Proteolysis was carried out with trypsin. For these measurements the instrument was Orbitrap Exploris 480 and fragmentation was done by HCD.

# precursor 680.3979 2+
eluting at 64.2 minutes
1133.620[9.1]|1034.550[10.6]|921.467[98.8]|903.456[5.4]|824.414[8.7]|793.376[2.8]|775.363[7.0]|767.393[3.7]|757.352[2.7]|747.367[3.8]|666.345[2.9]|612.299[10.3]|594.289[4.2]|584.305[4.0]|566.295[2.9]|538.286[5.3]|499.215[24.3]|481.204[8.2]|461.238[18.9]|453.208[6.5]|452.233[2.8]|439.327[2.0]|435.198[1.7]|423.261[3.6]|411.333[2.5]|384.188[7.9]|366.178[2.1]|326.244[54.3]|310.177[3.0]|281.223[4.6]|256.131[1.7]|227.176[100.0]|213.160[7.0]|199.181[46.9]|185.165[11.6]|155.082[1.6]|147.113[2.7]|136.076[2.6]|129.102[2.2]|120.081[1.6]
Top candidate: LIVIPGTQDIYK
Probability correct: 99%
Calculated monoisotopic mass: 1358.7810 Da
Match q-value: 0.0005
Measured neutral mass: 1358.781 Da
Residues whose order the peaks leave open: none
Fragment annotation:
1133.620[9.1] = y10|1034.550[10.6] = y9|921.467[98.8] = y8|903.456[5.4] = y8-H2O|824.414[8.7] = y7|793.376[2.8] = ?|775.363[7.0] = ?|767.393[3.7] = y6|757.352[2.7] = ?|747.367[3.8] = ?|666.345[2.9] = y5|612.299[10.3] = int. PGTQDI|594.289[4.2] = ?|584.305[4.0] = ?|566.295[2.9] = ?|538.286[5.3] = y4|499.215[24.3] = int. PGTQD|481.204[8.2] = ?|461.238[18.9] = y8++|453.208[6.5] = ?|452.233[2.8] = y8-H2O++|439.327[2.0] = b4|435.198[1.7] = ?|423.261[3.6] = y3|411.333[2.5] = a4|384.188[7.9] = int. PGTQ|366.178[2.1] = ?|326.244[54.3] = b3|310.177[3.0] = y2|281.223[4.6] = ?|256.131[1.7] = int. PGT|227.176[100.0] = b2|213.160[7.0] = int. IV|199.181[46.9] = a2|185.165[11.6] = int. IV-CO|155.082[1.6] = int. PG|147.113[2.7] = y1|136.076[2.6] = imm Y|129.102[2.2] = y1-H2O|120.081[1.6] = ?